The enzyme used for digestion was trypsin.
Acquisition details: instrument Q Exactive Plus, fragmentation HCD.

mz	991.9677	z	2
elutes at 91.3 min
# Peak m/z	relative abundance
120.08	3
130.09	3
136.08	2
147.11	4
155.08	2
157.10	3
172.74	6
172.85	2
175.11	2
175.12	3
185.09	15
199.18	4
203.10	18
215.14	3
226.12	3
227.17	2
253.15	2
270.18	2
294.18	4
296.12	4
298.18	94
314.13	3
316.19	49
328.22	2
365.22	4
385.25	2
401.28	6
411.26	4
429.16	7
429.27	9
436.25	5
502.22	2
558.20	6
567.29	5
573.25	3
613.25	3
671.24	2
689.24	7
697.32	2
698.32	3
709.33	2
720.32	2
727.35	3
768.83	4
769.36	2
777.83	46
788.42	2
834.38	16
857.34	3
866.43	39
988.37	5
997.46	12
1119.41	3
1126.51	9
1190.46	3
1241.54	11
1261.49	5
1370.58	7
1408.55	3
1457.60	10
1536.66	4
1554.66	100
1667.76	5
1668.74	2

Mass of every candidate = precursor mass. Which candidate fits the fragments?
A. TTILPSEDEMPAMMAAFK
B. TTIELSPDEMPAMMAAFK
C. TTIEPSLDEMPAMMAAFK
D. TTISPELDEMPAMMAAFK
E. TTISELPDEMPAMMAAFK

Candidate A: TTILPSEDEMPAMMAAFK. Matched b and y ions: 18 for A, 14 for B, 14 for C, 14 for D and 14 for E.

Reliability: confident, 99%
Ion assignments: 120.08 immonium F, 130.09 y1-NH3, 147.11 y1, 175.11 a2, 185.09 b2-H2O, 199.18 internal-IL-CO, 203.10 b2, 215.14 internal-TI, 227.17 internal-IL, 294.18 y2, 296.12 internal-PSE-H2O, 298.18 b3-H2O, 314.13 internal-PSE, 316.19 b3, 328.22 internal-TIL, 365.22 y3, 401.28 a4, 411.26 b4-H2O, 429.16 internal-PSED, 429.27 b4, 436.25 y4, 558.20 internal-PSEDE, 567.29 y5, 573.25 internal-PAMMAA, 689.24 internal-PSEDEM, 768.83 y14-H2O^2+, 777.83 y14^2+, 834.38 y15^2+, 866.43 y8, 997.46 y9, 1126.51 y10, 1241.54 y11, 1370.58 y12, 1457.60 y13, 1536.66 y14-H2O, 1554.66 y14, 1667.76 y15